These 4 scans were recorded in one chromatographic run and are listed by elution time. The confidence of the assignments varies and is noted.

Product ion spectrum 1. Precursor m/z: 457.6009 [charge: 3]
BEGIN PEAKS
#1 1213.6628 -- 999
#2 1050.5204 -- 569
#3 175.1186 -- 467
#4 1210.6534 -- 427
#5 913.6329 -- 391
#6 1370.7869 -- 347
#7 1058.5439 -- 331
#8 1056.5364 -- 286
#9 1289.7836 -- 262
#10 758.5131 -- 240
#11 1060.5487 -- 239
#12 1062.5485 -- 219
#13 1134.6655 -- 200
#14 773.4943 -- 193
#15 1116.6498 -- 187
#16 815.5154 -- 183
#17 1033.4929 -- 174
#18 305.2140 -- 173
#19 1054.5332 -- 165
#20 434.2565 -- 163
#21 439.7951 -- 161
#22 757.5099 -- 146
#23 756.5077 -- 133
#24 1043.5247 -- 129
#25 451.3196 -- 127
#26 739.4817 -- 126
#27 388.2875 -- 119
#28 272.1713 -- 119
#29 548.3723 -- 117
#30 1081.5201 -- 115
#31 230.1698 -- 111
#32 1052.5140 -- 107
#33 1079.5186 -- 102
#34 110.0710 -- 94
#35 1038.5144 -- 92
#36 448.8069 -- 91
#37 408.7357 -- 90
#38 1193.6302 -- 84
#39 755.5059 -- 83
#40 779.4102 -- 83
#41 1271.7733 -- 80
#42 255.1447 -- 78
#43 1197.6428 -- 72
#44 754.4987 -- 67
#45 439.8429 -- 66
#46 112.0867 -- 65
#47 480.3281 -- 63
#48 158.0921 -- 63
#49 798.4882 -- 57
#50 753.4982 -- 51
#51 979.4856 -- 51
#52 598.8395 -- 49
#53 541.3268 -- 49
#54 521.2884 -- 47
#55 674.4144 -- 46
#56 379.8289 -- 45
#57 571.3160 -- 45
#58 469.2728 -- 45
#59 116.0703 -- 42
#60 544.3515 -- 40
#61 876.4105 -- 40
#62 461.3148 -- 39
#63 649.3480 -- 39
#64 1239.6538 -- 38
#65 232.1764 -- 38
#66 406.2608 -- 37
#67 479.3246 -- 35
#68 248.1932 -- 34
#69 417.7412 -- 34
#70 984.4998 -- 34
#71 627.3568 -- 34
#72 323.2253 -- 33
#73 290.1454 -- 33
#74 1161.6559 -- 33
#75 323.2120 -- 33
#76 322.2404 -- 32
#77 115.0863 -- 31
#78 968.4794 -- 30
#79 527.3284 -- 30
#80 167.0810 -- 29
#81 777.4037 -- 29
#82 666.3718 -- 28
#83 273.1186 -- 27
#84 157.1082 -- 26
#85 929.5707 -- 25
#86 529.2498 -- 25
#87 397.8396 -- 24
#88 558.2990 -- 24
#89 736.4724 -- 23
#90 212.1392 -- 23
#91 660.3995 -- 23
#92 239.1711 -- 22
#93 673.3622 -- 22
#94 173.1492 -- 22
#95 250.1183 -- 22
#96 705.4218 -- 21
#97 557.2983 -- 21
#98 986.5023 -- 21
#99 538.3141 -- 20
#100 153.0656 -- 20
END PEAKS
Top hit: (+304.21)-ESGK(+304.21)ADR (0.80); (+304.21)-EGTGK(+304.21)DR (0.05)
Fragment matches (top candidate): 175.1186 is y1; 290.1454 is y2; 469.2728 is y6 2+; 434.2565 is b1; 521.2884 is b2; 541.3268 is b5 2+; 598.8395 is b6 2+; 157.1082 is y1-H2O; 158.0921 is y1-NH3; 273.1186 is y2-NH3; 406.2608 is a1; 1370.7869 is prec; 112.0867 is Imm-R-NH3; 305.2140 is tag ion

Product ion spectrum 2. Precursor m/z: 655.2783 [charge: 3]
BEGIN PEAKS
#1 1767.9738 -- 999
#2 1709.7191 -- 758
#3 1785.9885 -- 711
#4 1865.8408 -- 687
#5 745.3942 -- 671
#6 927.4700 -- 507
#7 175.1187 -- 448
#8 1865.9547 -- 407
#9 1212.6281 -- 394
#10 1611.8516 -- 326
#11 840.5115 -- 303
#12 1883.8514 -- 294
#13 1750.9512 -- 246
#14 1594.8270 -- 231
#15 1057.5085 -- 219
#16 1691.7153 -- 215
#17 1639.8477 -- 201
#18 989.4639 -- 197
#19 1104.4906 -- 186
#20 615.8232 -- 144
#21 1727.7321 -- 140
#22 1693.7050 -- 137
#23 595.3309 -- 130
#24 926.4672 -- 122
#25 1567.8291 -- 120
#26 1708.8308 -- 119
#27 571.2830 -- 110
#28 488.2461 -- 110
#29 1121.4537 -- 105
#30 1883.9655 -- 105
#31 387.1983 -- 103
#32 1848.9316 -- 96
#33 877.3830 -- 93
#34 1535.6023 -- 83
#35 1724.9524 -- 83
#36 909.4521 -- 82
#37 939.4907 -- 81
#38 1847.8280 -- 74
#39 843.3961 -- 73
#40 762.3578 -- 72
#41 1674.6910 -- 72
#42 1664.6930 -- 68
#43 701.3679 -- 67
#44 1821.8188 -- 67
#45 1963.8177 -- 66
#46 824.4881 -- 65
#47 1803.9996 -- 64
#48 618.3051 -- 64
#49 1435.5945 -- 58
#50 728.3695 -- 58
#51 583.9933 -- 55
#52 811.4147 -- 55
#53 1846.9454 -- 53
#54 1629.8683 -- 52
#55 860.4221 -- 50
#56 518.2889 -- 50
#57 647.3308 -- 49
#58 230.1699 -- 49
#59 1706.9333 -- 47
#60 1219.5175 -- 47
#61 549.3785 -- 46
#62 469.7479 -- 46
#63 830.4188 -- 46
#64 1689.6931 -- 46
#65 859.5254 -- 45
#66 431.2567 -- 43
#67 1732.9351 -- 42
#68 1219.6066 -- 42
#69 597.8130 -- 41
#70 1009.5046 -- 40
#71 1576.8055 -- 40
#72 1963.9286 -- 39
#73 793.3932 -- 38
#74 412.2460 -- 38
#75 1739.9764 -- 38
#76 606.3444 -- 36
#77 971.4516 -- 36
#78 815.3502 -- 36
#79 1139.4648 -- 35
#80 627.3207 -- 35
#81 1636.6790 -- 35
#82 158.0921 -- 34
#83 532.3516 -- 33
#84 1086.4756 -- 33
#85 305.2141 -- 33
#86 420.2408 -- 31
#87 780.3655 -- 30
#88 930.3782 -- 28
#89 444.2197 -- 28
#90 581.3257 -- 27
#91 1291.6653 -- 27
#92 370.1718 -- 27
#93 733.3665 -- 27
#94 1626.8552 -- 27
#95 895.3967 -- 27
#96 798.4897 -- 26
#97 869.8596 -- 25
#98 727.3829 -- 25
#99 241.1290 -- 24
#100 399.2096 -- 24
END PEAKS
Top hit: (+304.21)-GS(+79.97)SEDDEDTRTPDR (0.85); (+304.21)-GSS(+79.97)EDDEDTRTPDR (0.10)
Fragment matches (top candidate): 175.1187 is y1; 387.1983 is y3; 488.2461 is y4; 745.3942 is y6; 860.4221 is y7; 989.4639 is y8; 1104.4906 is y9; 1219.5175 is y10; 1435.5945 is y12; 1674.6910 is b12; 158.0921 is y1-NH3; 370.1718 is y3-NH3; 627.3207 is y5-NH3; 727.3829 is y6-H2O; 728.3695 is y6-NH3; 843.3961 is y7-NH3; 971.4516 is y8-H2O; 1086.4756 is y9-H2O; 431.2567 is b2-H3PO4; 518.2889 is b3-H3PO4; 647.3308 is b4-H3PO4; 762.3578 is b5-H3PO4; 877.3830 is b6-H3PO4; 1121.4537 is b8-H3PO4; 1691.7153 is b13-H3PO4; 1963.8177 is prec; 305.2141 is tag ion

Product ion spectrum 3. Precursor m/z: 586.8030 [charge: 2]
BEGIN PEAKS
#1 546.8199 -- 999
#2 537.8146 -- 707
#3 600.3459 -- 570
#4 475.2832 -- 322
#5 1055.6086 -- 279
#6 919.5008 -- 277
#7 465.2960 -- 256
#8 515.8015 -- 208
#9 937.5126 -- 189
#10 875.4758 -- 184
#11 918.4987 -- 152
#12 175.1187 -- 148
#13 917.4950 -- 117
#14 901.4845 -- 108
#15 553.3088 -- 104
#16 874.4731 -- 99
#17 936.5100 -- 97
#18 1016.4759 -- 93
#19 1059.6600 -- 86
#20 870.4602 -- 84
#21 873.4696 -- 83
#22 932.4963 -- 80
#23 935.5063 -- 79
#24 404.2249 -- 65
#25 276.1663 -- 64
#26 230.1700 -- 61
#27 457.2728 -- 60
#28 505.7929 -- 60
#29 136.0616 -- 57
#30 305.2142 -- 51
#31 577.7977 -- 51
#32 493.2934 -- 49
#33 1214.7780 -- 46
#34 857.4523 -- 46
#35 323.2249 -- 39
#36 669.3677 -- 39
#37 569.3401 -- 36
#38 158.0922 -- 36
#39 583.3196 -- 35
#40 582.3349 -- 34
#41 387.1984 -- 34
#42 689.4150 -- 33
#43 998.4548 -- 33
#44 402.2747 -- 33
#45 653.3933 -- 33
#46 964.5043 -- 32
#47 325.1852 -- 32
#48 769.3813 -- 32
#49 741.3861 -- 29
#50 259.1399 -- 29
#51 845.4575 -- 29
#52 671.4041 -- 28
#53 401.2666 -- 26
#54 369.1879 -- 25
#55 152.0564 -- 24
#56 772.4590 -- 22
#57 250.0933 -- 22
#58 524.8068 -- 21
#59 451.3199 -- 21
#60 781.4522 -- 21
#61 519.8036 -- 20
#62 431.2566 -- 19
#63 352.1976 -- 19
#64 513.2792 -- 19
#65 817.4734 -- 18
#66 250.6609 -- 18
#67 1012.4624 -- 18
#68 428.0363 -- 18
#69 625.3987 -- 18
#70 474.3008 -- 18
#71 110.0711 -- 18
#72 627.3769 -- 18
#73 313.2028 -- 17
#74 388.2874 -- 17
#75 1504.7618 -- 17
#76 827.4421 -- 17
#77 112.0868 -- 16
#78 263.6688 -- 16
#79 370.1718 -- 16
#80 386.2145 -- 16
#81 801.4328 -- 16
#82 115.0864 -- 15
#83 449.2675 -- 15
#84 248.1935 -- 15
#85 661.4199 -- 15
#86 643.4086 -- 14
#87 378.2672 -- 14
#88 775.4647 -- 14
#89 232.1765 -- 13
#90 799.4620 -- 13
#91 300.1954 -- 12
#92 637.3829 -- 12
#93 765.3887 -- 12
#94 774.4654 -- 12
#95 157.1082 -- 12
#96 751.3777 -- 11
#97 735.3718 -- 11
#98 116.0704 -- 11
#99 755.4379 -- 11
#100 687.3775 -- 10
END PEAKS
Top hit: (+304.21)-TS(+79.97)PVQTR (0.65); (+304.21)-T(+79.97)SPVQTR (0.35)
Fragment matches (top candidate): 175.1187 is y1; 276.1663 is y2; 404.2249 is y3; 600.3459 is y5; 769.3813 is b4; 157.1082 is y1-H2O; 158.0922 is y1-NH3; 259.1399 is y2-NH3; 386.2145 is y3-H2O; 387.1984 is y3-NH3; 582.3349 is y5-H2O; 583.3196 is y5-NH3; 669.3677 is y6-H3PO4; 475.2832 is b2-H3PO4; 671.4041 is b4-H3PO4; 751.3777 is b4-H2O; 799.4620 is b5-H3PO4; 378.2672 is a1; 741.3861 is a4; 537.8146 is prec-H3PO4 2+; 577.7977 is prec-H2O 2+; 325.1852 is int(PVQ); 112.0868 is Imm-R-NH3; 305.2142 is tag ion

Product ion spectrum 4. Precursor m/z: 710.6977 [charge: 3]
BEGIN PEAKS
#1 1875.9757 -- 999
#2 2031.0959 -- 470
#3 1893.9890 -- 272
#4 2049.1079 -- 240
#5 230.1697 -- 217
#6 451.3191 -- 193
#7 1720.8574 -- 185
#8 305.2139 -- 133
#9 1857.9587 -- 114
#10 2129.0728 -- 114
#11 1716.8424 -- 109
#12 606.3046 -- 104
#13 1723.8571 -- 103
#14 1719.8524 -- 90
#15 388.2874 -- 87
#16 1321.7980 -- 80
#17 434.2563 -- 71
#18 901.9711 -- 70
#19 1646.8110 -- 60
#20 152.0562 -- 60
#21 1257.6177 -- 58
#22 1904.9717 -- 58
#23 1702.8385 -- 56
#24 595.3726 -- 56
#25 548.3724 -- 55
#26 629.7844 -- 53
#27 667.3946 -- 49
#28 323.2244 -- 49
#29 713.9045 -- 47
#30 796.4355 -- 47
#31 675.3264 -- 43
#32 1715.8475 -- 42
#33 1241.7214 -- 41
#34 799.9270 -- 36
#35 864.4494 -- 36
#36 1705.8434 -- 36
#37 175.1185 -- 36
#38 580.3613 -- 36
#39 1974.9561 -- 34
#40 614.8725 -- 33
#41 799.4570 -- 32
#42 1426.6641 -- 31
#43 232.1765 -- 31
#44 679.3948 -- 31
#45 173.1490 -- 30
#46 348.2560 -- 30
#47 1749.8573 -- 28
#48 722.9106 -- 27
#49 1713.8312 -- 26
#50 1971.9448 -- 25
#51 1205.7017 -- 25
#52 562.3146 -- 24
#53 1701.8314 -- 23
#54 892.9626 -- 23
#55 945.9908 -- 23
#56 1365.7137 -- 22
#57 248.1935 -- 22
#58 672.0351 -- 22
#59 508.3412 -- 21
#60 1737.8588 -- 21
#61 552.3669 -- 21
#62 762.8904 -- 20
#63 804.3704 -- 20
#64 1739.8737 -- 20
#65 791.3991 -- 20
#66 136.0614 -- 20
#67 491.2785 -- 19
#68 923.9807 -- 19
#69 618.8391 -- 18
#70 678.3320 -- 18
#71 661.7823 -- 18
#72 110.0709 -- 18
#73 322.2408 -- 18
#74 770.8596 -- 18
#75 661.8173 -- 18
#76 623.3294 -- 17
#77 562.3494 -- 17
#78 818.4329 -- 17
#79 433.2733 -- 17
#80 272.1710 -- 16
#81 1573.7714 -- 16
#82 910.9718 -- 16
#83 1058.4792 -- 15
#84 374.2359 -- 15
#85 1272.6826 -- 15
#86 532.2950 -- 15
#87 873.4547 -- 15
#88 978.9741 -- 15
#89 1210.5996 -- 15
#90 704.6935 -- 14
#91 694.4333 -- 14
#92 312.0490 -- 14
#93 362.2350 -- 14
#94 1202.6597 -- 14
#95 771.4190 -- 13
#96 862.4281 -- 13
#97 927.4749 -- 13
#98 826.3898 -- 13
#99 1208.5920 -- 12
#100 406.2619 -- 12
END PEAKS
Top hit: (+304.21)-EGDS(+79.97)EK(+304.21)ESEK(+304.21) (0.90)
Fragment matches: 451.3191 is y1; 580.3613 is y2; 667.3946 is y3; 796.4355 is y4; 614.8725 is y5 2+; 679.3948 is y6 2+; 762.8904 is y7 2+; 434.2563 is b1; 491.2785 is b2; 606.3046 is b3; 562.3494 is y2-H2O; 713.9045 is y7-H3PO4 2+; 771.4190 is y8-H3PO4 2+; 799.9270 is y9-H3PO4 2+; 675.3264 is b4-H3PO4; 804.3704 is b5-H3PO4; 618.8391 is b6-H3PO4 2+; 1365.7137 is b7-H3PO4; 791.3991 is b9-H3PO4 2+; 406.2619 is a1; 704.6935 is prec-H2O 3+; 305.2139 is tag ion

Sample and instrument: Taxon: Mus musculus. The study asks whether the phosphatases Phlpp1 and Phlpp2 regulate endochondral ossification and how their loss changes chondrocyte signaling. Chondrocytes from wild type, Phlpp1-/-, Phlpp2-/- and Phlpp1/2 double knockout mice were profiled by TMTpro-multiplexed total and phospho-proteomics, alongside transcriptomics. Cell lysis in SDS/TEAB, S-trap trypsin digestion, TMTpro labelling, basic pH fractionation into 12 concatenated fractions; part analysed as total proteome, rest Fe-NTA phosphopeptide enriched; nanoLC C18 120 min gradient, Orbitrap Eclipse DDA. The sample: material: chondrocytes; extract: phosphopeptide enriched (Fe-NTA); fraction: 11. Proteins were subjected to digestion with trypsin.